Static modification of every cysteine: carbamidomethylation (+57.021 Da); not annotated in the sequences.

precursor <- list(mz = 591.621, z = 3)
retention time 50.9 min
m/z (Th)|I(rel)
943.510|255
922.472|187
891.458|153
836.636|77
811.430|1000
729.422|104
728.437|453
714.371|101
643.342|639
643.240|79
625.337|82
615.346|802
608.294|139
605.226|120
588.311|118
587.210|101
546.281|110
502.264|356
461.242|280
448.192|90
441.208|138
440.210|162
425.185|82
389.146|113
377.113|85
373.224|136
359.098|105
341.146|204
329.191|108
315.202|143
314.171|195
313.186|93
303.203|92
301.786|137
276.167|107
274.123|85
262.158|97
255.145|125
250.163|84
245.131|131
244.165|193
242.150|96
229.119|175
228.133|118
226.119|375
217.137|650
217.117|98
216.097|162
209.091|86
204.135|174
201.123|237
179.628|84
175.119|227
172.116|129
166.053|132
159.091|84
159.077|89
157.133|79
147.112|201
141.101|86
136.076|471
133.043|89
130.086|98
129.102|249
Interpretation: VECSEPQSQILETPR [99%]
Chemical formula: C73H121N21O28S
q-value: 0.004
Taxon: Mus musculus
Peak annotations:
615.35	y5
728.44	y6
502.26	y4
943.51	y8
201.12	a2
175.12	y1
229.12	b2
441.21	int(PQSQ)
373.22	y3
255.15	y2-NH3
605.23	b5
389.15	b3
587.21	b5-H2O
133.04	immonium C(cam)
377.11	int(ECS)

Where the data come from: Organisms in this study: Bos taurus and Mus musculus. Experimental condition: material: retina serial section; section number: 1. The peptides come from proteins digested with trypsin. Spectra were acquired by HCD fragmentation; the instrument was Q Exactive HF.